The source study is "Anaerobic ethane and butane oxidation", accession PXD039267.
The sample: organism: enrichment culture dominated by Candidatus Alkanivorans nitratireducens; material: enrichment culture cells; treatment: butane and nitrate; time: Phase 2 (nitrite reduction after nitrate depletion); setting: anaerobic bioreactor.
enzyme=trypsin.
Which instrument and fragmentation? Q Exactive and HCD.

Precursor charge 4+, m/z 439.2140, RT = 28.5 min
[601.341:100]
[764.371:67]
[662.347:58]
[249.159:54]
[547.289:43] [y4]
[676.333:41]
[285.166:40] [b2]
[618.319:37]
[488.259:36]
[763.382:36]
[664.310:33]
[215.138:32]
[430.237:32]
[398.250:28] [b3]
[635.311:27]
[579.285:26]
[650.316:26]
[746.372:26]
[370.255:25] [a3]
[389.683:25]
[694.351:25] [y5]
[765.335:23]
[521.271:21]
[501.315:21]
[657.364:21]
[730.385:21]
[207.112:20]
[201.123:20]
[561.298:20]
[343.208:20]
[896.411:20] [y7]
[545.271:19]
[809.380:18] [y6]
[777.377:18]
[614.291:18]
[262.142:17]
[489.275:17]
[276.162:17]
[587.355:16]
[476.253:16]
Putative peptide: RQIEETTSDFDREK [0.90]
Elemental formula: C72H116N22O29; Precursor mass error: -0.5 ppm; Bond coverage: 6 of 13; Observed mass: 1752.827 Da